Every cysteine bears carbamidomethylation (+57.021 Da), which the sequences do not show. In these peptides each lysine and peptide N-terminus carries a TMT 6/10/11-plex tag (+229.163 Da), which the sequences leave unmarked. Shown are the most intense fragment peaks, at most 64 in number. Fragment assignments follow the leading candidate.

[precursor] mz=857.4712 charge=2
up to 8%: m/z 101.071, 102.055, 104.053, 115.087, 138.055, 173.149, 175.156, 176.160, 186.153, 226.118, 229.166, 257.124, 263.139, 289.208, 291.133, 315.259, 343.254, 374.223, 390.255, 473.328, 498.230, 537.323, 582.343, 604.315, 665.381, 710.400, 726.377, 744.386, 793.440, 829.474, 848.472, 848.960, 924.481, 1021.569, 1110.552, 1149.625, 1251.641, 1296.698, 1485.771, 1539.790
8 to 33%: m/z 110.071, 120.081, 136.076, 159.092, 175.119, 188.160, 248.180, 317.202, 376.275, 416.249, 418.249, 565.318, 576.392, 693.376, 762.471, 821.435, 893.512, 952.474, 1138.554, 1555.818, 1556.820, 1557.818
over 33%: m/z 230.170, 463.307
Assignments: imm(Q) = 101.071; imm(M) = 104.053; imm(F) = 120.081; imm(W) = 159.092; intact tag = 230.170; int. QQ = 257.124; a(1)+ = 289.208; b(1)+ = 317.202; y(1)+ = 376.275; a(2)+ = 390.255; b(2)+ = 418.249; y(2)+ = 463.307; a(3)+ = 537.323; b(3)+ = 565.318; y(3)+ = 576.392; a(4)+ = 665.381; b(4)+ = 693.376; y(4)+ = 762.471; a(5)+ = 793.440; b(5)+ = 821.435; prec-H2O++ = 848.472; prec-NH3++ = 848.960; y(5)+ = 893.512; a(6)+ = 924.481; b(6)+ = 952.474; y(6)+ = 1021.569; a(7)+ = 1110.552; b(7)+ = 1138.554; y(7)+ = 1149.625; b(8)+ = 1251.641; y(8)+ = 1296.698
Proposed sequence: STFQQMWISK
Assignment confidence: near certain, 99%
Close rivals: none
Modifications: only the fixed ones
Elemental formula: C73[13C]8H126N16[15N]2O20S
Calculated mass: 1712.9326 Da
Explained intensity: 67%
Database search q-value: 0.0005
Stretches of unproven order: none

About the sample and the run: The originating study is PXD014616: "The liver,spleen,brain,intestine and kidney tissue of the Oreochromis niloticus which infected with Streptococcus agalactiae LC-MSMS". Sample from Oreochromis niloticus niloticus. Tissue lysis in urea/SDS, reduction, alkylation, trypsin digestion, TMT labelling, pooling, high-pH reversed-phase fractionation, then nanoLC C18 with Q Exactive MS/MS (m/z 350-1300). Conditions of this sample: fraction: 10. The digest was prepared with trypsin. For these measurements the instrument was Q Exactive and fragmentation was done by HCD.